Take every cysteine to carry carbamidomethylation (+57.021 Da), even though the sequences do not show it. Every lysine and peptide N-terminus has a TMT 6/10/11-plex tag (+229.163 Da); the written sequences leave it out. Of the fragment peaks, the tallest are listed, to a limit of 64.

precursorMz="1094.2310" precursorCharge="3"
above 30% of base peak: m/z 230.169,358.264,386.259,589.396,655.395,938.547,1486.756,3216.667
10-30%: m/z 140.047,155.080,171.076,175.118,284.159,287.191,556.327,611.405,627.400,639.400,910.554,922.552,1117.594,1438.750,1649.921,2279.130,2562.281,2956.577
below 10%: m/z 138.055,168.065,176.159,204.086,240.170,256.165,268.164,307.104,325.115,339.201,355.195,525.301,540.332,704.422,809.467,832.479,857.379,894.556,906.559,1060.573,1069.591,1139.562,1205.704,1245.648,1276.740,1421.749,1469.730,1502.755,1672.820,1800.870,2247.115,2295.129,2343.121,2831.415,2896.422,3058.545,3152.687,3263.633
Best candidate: GVP(ox)GVPGIP(ox)GLAGM(ox)QGEP(ox)GAQGPMGADGKR
Reliability: 60%
Could also be: GVP(ox)GVP(ox)GIPGLAGM(ox)QGEP(ox)GAQGPMGADGKR (10%)
The doubt is over which residue is modified.
Labelled peaks for the leading candidate: int(PG) 155.080, int(P(ox)G) 171.076, y1 175.118, intact tag 230.169, int(PGI) 268.164, int(GIP(ox)) 284.159, b1 287.191, int(P(ox)GLA) 355.195, a2 358.264, b2 386.259, b4 556.327, y3 589.396, a5 627.400, b5 655.395, y4 704.422, b7 809.467, y6 832.479, a8 894.556, b8 922.552, y8 1060.573, y9 1117.594, b11 1205.704, y10 1245.648, b12 1276.740, y13-NH3 1469.730, y13 1486.756, y15 1672.820, y16 1800.870, y22-CH4SO 2295.129, y25-CH4SO 2562.281, y28-CH4SO 2831.415

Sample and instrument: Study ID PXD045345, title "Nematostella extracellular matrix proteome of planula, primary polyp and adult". Sample from Nematostella vectensis. The sample: material: decellularized mesoglea (extracellular matrix). Digestion enzyme: trypsin. The mass spectrometer was Q Exactive.